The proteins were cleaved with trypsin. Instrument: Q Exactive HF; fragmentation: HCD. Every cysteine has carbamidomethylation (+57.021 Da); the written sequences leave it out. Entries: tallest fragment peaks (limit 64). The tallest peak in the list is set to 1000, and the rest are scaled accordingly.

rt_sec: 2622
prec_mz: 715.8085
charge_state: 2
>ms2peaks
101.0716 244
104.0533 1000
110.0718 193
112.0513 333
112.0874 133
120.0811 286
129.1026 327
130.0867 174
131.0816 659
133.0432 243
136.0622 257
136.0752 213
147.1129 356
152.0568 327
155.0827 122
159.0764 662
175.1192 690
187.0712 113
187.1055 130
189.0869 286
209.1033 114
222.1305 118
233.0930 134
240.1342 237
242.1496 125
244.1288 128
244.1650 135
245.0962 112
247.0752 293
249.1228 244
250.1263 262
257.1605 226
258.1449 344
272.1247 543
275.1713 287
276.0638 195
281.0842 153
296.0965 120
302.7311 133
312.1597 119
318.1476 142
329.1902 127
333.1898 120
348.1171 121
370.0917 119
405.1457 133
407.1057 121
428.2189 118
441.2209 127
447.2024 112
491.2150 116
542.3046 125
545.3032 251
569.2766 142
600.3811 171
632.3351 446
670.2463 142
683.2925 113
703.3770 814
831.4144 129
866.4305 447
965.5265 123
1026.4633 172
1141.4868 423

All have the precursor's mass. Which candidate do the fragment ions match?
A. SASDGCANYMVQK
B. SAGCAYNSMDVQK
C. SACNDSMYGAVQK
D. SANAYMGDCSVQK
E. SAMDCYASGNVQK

E, which is SAMDCYASGNVQK.

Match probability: 99%
Fragment annotation: 104.05 [M immonium] | 703.38 [y7+] | 159.08 [b2+] | 131.08 [a2+] | 866.43 [y8+] | 632.34 [y6+] | 1141.49 [y10+] | 147.11 [y1+] | 258.14 [y2-NH3+] | 129.10 [y1-H2O+] | 247.08 [internal MD] | 275.17 [y2+] | 545.30 [y5+] | 101.07 [Q immonium] | 133.04 [C(cam) immonium] | 257.16 [y2-H2O+] | 136.08 [Y immonium] | 276.06 [internal DC] | 130.09 [y1-NH3+] | 1026.46 [y9+] | 405.15 [b4+] | 407.11 [internal MDC]